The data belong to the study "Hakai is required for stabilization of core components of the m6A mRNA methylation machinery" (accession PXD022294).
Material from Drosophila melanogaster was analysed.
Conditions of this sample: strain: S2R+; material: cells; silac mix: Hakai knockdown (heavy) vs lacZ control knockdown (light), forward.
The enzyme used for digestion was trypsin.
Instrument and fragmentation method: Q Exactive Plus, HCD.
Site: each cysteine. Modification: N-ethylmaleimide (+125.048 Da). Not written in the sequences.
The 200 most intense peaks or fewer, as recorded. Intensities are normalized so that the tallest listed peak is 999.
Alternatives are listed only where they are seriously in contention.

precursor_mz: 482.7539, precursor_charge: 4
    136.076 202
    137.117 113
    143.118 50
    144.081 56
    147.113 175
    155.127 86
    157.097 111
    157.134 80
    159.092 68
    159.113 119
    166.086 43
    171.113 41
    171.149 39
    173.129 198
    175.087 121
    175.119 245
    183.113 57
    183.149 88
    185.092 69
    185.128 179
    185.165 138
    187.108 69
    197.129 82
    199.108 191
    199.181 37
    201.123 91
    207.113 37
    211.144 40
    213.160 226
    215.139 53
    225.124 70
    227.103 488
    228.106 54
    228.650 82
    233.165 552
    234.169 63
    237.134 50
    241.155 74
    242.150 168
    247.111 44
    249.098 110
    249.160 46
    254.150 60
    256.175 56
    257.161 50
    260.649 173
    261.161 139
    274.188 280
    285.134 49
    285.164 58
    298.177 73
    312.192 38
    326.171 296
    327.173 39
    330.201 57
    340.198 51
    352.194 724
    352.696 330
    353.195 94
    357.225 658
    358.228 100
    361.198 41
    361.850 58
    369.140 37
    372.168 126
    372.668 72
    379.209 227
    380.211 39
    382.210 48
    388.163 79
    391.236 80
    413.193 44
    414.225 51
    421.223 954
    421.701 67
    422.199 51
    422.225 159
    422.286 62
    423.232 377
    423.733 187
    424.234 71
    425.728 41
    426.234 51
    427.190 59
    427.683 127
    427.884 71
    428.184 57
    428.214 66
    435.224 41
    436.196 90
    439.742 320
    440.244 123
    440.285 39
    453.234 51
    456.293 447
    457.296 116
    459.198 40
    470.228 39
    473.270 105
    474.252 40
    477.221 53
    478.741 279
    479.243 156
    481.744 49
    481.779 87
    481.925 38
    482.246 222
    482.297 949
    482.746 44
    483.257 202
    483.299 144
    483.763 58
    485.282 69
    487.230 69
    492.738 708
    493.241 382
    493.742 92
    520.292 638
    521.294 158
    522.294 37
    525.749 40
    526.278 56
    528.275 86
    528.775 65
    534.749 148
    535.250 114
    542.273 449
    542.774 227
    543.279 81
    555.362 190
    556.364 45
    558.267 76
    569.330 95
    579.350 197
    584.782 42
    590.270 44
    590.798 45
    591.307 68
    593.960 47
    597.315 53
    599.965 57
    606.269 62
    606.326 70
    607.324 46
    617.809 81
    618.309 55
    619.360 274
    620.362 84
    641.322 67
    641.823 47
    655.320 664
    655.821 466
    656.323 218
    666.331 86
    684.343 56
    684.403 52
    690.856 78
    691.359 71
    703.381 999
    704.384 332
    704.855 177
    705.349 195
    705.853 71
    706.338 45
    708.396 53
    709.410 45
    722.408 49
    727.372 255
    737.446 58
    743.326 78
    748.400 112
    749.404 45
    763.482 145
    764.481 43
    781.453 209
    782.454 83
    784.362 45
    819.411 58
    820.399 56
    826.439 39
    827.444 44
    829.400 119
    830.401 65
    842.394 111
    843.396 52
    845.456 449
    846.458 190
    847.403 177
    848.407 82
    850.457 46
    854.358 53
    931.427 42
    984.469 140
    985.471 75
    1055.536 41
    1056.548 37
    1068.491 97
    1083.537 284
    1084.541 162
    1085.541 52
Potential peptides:
1. IQHFASYHVPEVVM(ox)VR (very strong)
Modifications: oxidation on M14; Elemental formula: C88H134N24O23S; Theoretical neutral mass: 1926.9774 Da; Matched intensity: 47%; Source protein: Dynactin subunit 4 (DCTN4-p62, Q7K130); Position in protein: 310-325; Neutral mass: 1926.986 Da
Fragment assignments: 421.223 (y3), 492.738 (b8 2+), 655.320 (b11 2+), 357.225 (y3-CH4SO), 520.292 (y4), 655.821 (b11 2+ M+1), 542.273 (b9 2+), 845.456 (y7), 456.293 (y4-CH4SO), 493.241 (b8 2+ M+1), 423.232 (y7 2+), 326.171 (int VPE), 1083.537 (b9), 274.188 (y2), 619.360 (y5), 175.119 (y1), 379.209 (b3), 542.774 (b9 2+ M+1), 656.323 (b11 2+ M+2), 781.453 (y7-CH4SO), 136.076 (imm Y), 555.362 (y5-CH4SO), 846.458 (y7 M+1), 423.733 (y7 2+ M+1), 704.855 (b12 2+), 847.403 (b7), 260.649 (y4 2+), 242.150 (b2), 1084.541 (b9 M+1), 422.225 (y3 M+1), 521.294 (y4 M+1), 984.469 (b8), 829.400 (b7-H2O), 457.296 (y4-CH4SO M+1), 748.400 (y6), 358.228 (y3-CH4SO M+1), 493.742 (b8 2+ M+2), 620.362 (y5 M+1), 782.454 (y7-CH4SO M+1), 228.650 (y4-CH4SO 2+), 848.407 (b7 M+1), 543.279 (b9 2+ M+2), 388.163 (int SYH), 985.471 (b8 M+1), 424.234 (y7 2+ M+2), 225.124 (b2-NH3), 487.230 (int SYHV), 830.401 (b7-H2O M+1), 819.411 (a7), 361.850 (b9 3+), 526.278 (b4), 684.343 (b6), 256.175 (y2-H2O), 597.315 (b5), 684.403 (y6-CH4SO), 1085.541 (b9 M+2), 414.225 (y7-H2O 2+), 257.161 (y2-NH3), 590.798 (b10 2+), 749.404 (y6 M+1), 556.364 (y5-CH4SO M+1), 413.193 (int QHF), 827.444 (y7-H2O), 361.198 (y9 3+), 1055.536 (a9), 459.198 (int ASYH), 327.173 (int VPE M+1), 380.211 (b3 M+1), 1056.548 (a9 M+1), 522.294 (y4 M+2)